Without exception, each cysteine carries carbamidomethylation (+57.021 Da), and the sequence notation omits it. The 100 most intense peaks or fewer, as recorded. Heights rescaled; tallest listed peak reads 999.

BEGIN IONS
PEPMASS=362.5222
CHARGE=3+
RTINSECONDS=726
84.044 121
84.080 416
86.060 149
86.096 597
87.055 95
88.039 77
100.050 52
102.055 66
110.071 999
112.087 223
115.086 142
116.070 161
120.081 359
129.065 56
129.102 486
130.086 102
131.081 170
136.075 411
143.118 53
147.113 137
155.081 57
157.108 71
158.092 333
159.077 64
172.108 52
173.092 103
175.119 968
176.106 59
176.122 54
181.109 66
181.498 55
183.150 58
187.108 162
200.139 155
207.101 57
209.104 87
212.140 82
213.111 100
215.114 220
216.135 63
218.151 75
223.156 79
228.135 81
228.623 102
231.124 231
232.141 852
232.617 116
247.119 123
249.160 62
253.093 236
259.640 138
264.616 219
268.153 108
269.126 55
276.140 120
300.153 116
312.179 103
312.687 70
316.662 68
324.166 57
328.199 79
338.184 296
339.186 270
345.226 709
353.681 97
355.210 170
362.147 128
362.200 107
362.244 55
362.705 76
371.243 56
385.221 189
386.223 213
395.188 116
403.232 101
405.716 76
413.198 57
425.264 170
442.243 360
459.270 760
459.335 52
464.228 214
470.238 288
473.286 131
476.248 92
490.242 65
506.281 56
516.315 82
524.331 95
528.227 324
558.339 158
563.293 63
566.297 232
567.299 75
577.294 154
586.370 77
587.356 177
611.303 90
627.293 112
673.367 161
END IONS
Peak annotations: y1 +R 175.119, y2 +G 232.141, y3 +L 345.226, y4 +N 459.270, y5 +V 558.339, y6 +D 673.367, y7++ +H 405.716, b2 +M(+15.99)K 276.140, b3 +H 413.198, b3++ 207.101, b4 +D 528.227, b4++ 264.616, b5 +V 627.293, y1-H2O 157.108, y1-NH3 158.092, y2-NH3 215.114, y3-NH3 328.199, y4-NH3 442.243, b2-CH4SO 212.140, b3-H2O 395.188, b4-CH4SO 464.228, b5-CH4SO 563.293, internal-NL-CO 200.139, internal-NL 228.135, internal-HD 253.093, K-NH3 immonium 84.080, L/I immonium 86.096, N immonium 87.055, D immonium 88.039, H immonium 110.071, R-NH3 immonium 112.087, y1 isotope 176.122
Interpretation: M(+15.99)KHDVNLGR (confident, 99%)
Elemental formula: C44H76N16O14S; Theoretical neutral mass: 1084.5448 Da; Intensity explained: 52%; Organism: Toxoplasma gondii; Order not shown by the fragments: M1-K2

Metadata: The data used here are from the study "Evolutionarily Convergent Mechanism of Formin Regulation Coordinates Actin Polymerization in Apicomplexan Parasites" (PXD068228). The analysed material came from Toxoplasma gondii ME49. Sample details: strain: ME49; extract: in-gel tryptic digest. For digestion, trypsin was used. Mass spectrometer used: Orbitrap Eclipse.